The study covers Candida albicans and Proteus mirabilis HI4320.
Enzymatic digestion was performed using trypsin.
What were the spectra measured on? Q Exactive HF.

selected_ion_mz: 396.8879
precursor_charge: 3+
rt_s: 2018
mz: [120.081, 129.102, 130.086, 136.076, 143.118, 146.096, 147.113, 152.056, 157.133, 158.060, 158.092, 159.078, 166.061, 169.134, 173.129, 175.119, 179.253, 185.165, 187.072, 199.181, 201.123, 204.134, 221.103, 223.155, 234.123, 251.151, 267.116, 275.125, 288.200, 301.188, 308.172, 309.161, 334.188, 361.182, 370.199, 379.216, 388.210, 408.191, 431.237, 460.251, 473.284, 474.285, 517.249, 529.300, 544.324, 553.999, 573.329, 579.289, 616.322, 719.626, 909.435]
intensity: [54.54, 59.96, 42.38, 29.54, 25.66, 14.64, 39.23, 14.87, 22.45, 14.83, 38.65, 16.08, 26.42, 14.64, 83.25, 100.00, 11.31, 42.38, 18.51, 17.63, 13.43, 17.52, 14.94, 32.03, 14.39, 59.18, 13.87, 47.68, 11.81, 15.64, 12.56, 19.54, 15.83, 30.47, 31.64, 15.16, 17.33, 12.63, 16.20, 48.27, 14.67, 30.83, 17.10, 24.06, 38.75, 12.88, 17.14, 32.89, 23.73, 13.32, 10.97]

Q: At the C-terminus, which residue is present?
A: Arginine (R).

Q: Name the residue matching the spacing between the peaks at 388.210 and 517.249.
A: The separation is 129.039, consistent with glutamate (E) at residue mass 129.043.

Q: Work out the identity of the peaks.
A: y(1) +R at 175.119, y(3) +GE at 361.182, y(4) +V at 460.251, y(5) +L at 573.329, b(2) +HH at 275.125, b(3) +I at 388.210, b(4) +E at 517.249, b(5) +V at 616.322, y(1)-NH3 at 158.092, b(3)-H2O at 370.199

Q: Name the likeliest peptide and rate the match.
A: HHIEVLVGER
Probability: 99%

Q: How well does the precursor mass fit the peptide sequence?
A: Error +0.6 ppm vs. calculated m/z 396.8876.

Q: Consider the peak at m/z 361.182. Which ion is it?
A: m/z 361.182 corresponds to y(3), i.e. the last 3 residues (GER), charge 1+.